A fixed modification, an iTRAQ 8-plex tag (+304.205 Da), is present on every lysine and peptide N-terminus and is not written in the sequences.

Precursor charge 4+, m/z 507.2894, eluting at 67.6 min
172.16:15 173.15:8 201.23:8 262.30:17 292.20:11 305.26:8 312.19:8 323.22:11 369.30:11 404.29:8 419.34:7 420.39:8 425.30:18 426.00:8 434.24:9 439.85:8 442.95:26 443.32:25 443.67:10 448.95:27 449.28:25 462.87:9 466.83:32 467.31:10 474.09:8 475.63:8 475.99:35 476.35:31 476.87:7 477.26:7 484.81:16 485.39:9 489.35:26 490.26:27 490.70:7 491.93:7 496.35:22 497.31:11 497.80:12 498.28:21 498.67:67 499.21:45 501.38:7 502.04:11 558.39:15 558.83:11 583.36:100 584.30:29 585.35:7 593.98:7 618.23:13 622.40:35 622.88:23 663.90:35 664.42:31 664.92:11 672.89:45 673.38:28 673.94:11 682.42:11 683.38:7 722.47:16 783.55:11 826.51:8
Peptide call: KGSSFQTVSALHR (99%)
Modified residues: only the fixed ones
Theoretical neutral mass: 2025.1581 Da
Precursor mass error: -14.6 ppm
Cleavages seen: 9 of 12
Neutral mass: 2025.128 Da
Stretches of unproven order: G2-S4, H12-R13
Peak identities:
- y2+, 312.19
- b1++, 369.30
- y3+, 425.30
- b4++, 484.81
- y4+, 496.35
- b5++, 558.39
- y5+, 583.36
- y5+ M+1, 584.30
- b6++, 622.40
- b7-H2O++, 663.90
- b7++, 672.89
- y6+, 682.42
- b8++, 722.47
- y7+, 783.55

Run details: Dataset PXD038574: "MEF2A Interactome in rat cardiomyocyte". Species: Rattus norvegicus. The sample: strain: Sprague Dawley; material: primary neonatal cardiomyocytes; treatment: anti-Flag immunoprecipitation; medium: DMEM/F12 with 10% fetal bovine serum; mixed conditions: 3 Flag-MEF2A transfected and 3 non-transfected control IPs. Digestion protease: trypsin. The measurements used Orbitrap Fusion as the mass spectrometer and CID for fragmentation. Fragment masses are of low resolution, good to about 0.5 m/z.